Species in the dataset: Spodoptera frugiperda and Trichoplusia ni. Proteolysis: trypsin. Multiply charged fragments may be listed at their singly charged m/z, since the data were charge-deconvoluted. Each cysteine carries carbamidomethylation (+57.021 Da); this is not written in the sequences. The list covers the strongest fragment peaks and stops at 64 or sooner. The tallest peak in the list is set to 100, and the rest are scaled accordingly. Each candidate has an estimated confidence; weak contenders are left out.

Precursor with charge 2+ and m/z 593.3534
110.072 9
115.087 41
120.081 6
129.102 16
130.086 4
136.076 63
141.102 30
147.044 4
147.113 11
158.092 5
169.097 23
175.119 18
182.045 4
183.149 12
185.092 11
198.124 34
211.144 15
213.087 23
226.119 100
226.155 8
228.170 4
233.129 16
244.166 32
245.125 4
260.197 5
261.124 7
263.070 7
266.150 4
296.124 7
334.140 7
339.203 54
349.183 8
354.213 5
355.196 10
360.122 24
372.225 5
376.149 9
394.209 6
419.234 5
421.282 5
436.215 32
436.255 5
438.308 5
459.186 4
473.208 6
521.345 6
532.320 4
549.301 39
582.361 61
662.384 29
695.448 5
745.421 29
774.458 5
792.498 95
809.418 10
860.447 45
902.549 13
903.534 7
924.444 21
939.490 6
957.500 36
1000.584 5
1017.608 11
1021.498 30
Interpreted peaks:
129.102,y1-H2O
130.086,y1-NH3
141.102,a2
147.113,y1
169.097,b2
226.155,y2-H2O
244.166,y2
266.150,b3
339.203,internal QPL
354.213,y3-H2O
355.196,y3-NH3
372.225,y3
394.209,b4
421.282,internal PLPL
436.255,internal PQPL
582.361,y5
695.448,y6
792.498,y7
903.534,y8-NH3
1000.584,y9-NH3
1017.608,y9
Candidates, best first:
- PAPQPLPLQPK	0.99
Monoisotopic mass: 1184.6917 Da; Mass error: +0.4 ppm; Backbone bonds with an ion: 8 of 10; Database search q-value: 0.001; Precursor neutral mass: 1184.692 Da; Order not fixed by the main ion series: P1-A2, P7-L8